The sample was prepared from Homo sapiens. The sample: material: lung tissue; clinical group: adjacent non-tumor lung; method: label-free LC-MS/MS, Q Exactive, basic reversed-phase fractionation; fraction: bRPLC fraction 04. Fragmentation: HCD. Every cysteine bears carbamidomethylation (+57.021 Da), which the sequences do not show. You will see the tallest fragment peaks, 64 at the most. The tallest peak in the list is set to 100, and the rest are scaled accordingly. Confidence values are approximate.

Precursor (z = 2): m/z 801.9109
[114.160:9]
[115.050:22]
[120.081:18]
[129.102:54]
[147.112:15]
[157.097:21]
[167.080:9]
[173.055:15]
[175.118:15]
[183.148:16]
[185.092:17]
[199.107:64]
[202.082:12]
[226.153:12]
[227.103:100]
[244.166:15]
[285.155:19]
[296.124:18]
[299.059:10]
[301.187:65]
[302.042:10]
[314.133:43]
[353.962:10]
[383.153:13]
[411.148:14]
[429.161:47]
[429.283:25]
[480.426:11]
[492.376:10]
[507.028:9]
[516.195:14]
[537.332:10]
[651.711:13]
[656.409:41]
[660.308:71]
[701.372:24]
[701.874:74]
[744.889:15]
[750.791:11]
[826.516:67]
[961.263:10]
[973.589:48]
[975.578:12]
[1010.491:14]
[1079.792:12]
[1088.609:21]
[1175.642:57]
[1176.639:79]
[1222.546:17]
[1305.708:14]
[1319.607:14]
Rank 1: [Carbamyl]-ASPESDFGINLKGPK
How sure: secure, 99%
Runners-up: none close
Modified residues: carbamylation on the N-terminus
Chemical formula: C70H111N19O24
Intensity explained: 53%
Protein: Neuroblast differentiation-associated protein AHNAK (AHNAK, Q09666)
Species: Homo sapiens
Peaks accounted for: 1176.639: y11 M+1, 826.516: y8, 301.187: y3, 1175.642: y11, 129.102: y1-H2O, 973.589: y9, 429.161: int(PESD), 314.133: int(SPE), 656.409: y6, 429.283: y4, 701.372: y13 2+, 115.050: b1, 1088.609: y10, 285.155: int(GIN), 296.124: int(SPE-H2O), 120.081: imm(F), 244.166: y2, 744.889: y14 2+, 147.112: y1, 226.153: y2-H2O, 202.082: b2